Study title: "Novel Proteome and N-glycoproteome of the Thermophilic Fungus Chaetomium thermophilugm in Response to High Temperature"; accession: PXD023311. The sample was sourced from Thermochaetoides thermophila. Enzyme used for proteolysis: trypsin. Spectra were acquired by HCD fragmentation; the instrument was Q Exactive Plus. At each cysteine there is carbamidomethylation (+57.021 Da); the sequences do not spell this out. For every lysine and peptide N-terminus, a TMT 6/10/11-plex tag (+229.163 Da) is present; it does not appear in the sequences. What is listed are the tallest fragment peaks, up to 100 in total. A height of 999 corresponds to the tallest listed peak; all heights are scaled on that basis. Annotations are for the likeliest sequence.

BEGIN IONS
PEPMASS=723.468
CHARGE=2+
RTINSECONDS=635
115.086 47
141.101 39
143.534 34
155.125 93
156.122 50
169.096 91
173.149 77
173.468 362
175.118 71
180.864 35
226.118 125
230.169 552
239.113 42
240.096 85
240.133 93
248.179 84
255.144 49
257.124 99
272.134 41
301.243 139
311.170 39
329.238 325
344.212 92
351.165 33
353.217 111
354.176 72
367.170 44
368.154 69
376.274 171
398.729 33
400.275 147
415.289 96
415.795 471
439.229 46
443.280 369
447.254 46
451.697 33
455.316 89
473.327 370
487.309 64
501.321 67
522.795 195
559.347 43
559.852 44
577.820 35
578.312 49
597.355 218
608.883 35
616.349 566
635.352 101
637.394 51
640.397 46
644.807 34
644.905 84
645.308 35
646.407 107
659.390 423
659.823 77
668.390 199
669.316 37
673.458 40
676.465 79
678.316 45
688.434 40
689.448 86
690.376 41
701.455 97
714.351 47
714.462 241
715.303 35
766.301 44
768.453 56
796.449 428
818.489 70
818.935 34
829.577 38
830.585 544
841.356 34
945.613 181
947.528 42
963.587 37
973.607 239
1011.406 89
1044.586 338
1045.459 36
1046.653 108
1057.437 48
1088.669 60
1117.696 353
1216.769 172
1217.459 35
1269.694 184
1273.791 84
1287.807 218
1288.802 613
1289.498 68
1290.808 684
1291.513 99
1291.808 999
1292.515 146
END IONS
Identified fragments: intact tag at 230.169, a1 at 301.243, b1 at 329.238, y1 at 376.274, b2 at 400.275, y2-H2O at 455.316, y2 at 473.327, b5 2+ at 487.309, b3 at 501.321, y6 2+ at 559.347, y6 2+ iso1 at 559.852, b4 at 616.349, p-H2O 2+ at 714.462, y3 at 830.585, y4 at 945.613, b5 at 973.607, y5 at 1046.653, y6 at 1117.696
Proposed peptide: VATDKPK
Certainty: firm
Molecular formula: C57[13C]12H119N12[15N]3O17
Backbone bonds with an ion: 6 of 6
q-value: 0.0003